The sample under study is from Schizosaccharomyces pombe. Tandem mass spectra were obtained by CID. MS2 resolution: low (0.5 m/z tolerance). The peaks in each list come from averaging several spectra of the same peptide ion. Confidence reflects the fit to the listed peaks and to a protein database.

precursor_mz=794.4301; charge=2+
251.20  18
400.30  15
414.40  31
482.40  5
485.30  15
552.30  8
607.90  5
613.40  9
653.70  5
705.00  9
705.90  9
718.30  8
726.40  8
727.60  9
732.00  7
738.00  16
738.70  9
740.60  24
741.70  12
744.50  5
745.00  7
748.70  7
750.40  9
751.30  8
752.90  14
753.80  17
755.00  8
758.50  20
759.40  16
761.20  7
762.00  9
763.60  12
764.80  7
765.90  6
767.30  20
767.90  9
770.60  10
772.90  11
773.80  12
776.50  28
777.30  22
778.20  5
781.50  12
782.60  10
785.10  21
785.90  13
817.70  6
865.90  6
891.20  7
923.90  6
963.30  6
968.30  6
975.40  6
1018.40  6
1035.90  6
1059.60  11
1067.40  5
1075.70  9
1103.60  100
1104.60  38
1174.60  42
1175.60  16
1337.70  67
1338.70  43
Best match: IHYAPAFNATEILK (99%)
Modified residues: none
Calculated mass: 1586.8457 Da
Intensity explained: 42%
Bonds covered: 4 of 13
Protein match: Probable nucleoporin C890.06 (SPAC890.06, Q9URX8)
Location: 659-672
Taxon: Schizosaccharomyces pombe
Order not fixed by the main ion series: P5-K14
Interpreted peaks:
251.20  18 "b2"
400.30  15 "?"
414.40  31 "b3"
482.40  5 "?"
485.30  15 "b4"
552.30  8 "y10^2"
607.90  5 "?"
613.40  9 "?"
653.70  5 "?"
705.00  9 "?"
705.90  9 "?"
718.30  8 "?"
726.40  8 "?"
727.60  9 "?"
732.00  7 "?"
738.00  16 "y13^2"
738.70  9 "?"
740.60  24 "?"
741.70  12 "?"
744.50  5 "?"
745.00  7 "?"
748.70  7 "?"
750.40  9 "?"
751.30  8 "?"
752.90  14 "?"
753.80  17 "?"
755.00  8 "?"
758.50  20 "?"
759.40  16 "?"
761.20  7 "?"
762.00  9 "?"
763.60  12 "?"
764.80  7 "?"
765.90  6 "?"
767.30  20 "?"
767.90  9 "?"
770.60  10 "?"
772.90  11 "?"
773.80  12 "?"
776.50  28 "?"
777.30  22 "?"
778.20  5 "?"
781.50  12 "?"
782.60  10 "?"
785.10  21 "?"
785.90  13 "?"
817.70  6 "?"
865.90  6 "?"
891.20  7 "?"
923.90  6 "?"
963.30  6 "?"
968.30  6 "?"
975.40  6 "?"
1018.40  6 "?"
1035.90  6 "?"
1059.60  11 "?"
1067.40  5 "?"
1075.70  9 "?"
1103.60  100 "y10"
1104.60  38 "y10 iso1"
1174.60  42 "y11"
1175.60  16 "y11 iso1"
1337.70  67 "y12"
1338.70  43 "y12 iso1"